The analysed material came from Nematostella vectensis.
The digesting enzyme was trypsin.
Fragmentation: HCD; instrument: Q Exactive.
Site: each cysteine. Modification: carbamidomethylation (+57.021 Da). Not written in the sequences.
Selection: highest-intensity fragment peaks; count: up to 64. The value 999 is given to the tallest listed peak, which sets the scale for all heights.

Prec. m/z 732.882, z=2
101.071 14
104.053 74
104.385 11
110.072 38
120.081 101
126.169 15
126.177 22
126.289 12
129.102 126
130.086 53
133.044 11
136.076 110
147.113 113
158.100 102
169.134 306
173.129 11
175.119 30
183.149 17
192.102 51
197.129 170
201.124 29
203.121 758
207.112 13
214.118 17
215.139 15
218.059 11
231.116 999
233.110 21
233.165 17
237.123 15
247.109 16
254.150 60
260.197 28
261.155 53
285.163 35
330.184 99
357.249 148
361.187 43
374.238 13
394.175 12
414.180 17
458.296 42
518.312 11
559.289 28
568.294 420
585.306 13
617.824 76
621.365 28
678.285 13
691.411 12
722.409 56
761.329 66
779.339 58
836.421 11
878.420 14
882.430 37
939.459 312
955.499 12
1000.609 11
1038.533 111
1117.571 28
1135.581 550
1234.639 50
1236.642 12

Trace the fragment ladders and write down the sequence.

Taking the precursor at m/z 732.882 with its charge of 2+, we get a neutral mass of 1463.749 Da.

y series, reading in from the C-terminus, initial value water plus a proton (19.018):
y1 147.113: +128.095 = K
y2 260.197: +113.084 = L/I
y3 357.249: +97.052 = P
y4 458.296: +101.047 = T
y5 621.365: +163.069 = Y
y6 722.409: +101.044 = T
y7 882.430: +160.021 = C(+57.02)
y8 939.459: +57.029 = G
y9 1038.533: +99.074 = V
y10 1135.581: +97.048 = P
y11 1234.639: +99.058 = V
Difference between MH+ and the last y ion: 230.12 = a gap consistent with M + V

b ladder (N-terminus first), start = proton (1.007):
b2 231.116: +230.109 = a gap consistent with E + T, or M + V
b3 330.184: +99.068 = V

From these steps alone: [230.109 Da]VPVGCTYTPLK. L stands for leucine or isoleucine, which have the same mass.

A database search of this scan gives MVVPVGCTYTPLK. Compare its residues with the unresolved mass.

Gap 230.109 -> MV (230.109)
Total: 1463.752 Da calculated, 1463.749 Da from the precursor.

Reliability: high
Assigned peaks:
m/z 147.113: y1 +K
m/z 260.197: y2 +L
m/z 357.249: y3 +P
m/z 458.296: y4 +T
m/z 621.365: y5 +Y
m/z 722.409: y6 +T
m/z 882.430: y7 +C
m/z 939.459: y8 +G
m/z 1038.533: y9 +V
m/z 1135.581: y10 +P
m/z 568.294: y10^2
m/z 1234.639: y11 +V
m/z 617.824: y11^2
m/z 231.116: b2 +MV
m/z 330.184: b3 +V
m/z 129.102: y1-18
m/z 130.086: y1-17
m/z 1117.571: y10-18
m/z 559.289: y10-18^2
m/z 203.121: a2
m/z 169.134: internal VP-28
m/z 197.129: internal VP
m/z 218.059: internal GC
m/z 254.150: internal PVG
m/z 414.180: internal PVGC
m/z 104.053: immonium M
m/z 133.044: immonium C(cam)
m/z 136.076: immonium Y